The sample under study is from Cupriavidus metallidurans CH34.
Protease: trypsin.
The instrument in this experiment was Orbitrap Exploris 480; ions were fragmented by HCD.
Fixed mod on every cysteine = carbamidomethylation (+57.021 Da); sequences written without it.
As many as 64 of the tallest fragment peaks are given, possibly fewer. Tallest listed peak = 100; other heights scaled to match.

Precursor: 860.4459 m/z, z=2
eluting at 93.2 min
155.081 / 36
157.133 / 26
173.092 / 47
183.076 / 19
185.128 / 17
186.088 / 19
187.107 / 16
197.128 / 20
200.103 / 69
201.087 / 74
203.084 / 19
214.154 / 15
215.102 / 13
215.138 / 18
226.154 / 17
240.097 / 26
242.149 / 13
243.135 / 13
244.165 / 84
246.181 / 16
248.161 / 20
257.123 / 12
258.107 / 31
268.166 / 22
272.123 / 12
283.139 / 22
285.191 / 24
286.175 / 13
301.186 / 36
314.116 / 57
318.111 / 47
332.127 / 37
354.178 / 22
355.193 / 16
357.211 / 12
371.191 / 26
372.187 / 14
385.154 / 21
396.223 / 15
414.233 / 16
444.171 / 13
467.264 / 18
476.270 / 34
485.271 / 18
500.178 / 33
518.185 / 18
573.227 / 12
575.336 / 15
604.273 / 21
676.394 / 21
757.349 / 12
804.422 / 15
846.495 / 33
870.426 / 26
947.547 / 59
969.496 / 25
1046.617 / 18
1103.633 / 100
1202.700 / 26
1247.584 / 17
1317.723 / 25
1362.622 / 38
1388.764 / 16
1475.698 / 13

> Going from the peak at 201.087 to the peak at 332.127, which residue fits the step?
Observed difference: 131.040. Matching residue: methionine (M). Residue mass: 131.040.

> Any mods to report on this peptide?
None.

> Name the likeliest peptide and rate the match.
EAMADVGVTGLTVTEVK, almost certain

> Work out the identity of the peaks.
173.09 a2+
183.08 b2-H2O+
187.11 int(DV-CO)
197.13 int(LT-H2O)
201.09 b2+
203.08 int(AM)
215.10 int(DV)
215.14 int(LT)
246.18 y2+
272.12 int(DVG)
314.12 b3-H2O+
318.11 int(MAD)
332.13 b3+
357.21 y3-H2O+
371.19 int(DVGV)
385.15 b4-H2O+
476.27 y4+
500.18 b5-H2O+
518.19 b5+
575.34 y5+
676.39 y6+
846.50 y8+
947.55 y9+
1046.62 y10+
1103.63 y11+
1202.70 y12+
1317.72 y13+
1388.76 y14+

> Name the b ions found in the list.
b2, b3 and b5.

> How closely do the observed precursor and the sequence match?
m/z (calc) = 860.4453; error = +0.7 ppm.

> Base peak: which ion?
What appears at m/z 1103.633 is y11+, namely the last 11 residues (GVTGLTVTEVK), charge 1+.